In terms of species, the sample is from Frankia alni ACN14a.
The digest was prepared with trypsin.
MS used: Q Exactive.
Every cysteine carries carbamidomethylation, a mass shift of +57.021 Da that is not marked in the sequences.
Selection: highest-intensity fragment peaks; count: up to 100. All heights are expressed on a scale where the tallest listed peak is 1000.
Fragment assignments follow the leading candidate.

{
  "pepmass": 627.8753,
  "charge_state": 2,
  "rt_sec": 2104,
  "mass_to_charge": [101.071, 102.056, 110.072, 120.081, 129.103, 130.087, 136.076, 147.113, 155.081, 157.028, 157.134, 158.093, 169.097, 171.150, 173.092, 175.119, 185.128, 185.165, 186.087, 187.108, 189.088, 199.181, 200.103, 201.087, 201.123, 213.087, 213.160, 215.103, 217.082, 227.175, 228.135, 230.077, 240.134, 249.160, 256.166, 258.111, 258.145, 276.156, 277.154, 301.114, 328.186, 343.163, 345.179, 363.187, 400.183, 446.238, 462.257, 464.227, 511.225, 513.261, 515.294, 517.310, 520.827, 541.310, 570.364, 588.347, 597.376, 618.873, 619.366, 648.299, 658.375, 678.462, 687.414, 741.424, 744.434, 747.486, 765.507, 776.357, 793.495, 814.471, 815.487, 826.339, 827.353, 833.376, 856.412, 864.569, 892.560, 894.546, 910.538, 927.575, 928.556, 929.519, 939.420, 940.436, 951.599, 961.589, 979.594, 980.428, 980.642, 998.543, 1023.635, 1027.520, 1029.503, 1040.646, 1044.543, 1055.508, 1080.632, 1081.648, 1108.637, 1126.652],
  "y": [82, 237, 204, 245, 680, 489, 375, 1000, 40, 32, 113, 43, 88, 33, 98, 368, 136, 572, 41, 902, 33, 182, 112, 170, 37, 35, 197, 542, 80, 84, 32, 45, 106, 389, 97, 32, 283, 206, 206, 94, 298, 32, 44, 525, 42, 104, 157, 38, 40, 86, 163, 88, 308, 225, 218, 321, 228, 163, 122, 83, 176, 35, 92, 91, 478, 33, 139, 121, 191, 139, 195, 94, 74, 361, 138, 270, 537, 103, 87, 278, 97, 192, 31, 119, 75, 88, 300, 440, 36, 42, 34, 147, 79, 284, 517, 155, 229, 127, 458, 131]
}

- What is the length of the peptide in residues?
  The peptide is 11 residues long.

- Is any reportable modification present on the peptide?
  No, nothing to report.

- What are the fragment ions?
  y1 = 147.113; y2 = 276.156; y3 = 363.187; y4 = 462.257; y6 = 658.375; y7 = 814.471; y9 = 1040.646; y9++ = 520.827; y10++ = 570.364; b2 = 215.103; b3 = 328.186; b5 = 597.376; b7 = 793.495; b8 = 892.560; b9 = 979.594; b10 = 1108.637; y1-H2O = 129.103; y1-NH3 = 130.087; y2-H2O = 258.145; y3-H2O = 345.179; y8-NH3 = 910.538; b9-H2O = 961.589; a2 = 187.108; a8 = 864.569; a9 = 951.599; precursor-H2O++ = 618.873; precursor-NH3++ = 619.366; internal-SE-CO = 189.088; internal-IL-CO = 199.181; internal-SE = 217.082; internal-IL = 227.175; imm(E) = 102.056

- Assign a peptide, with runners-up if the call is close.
  DVILRPVVSEK [very high, 99%]
Probably co-isolated: VIDNAGVAAASLR [z=2] - y1 = 175.119; b2 = 213.160; y5 = 517.310; y6 = 588.347; y7 = 687.414; y8 = 744.434; y10 = 929.519; y11 = 1044.543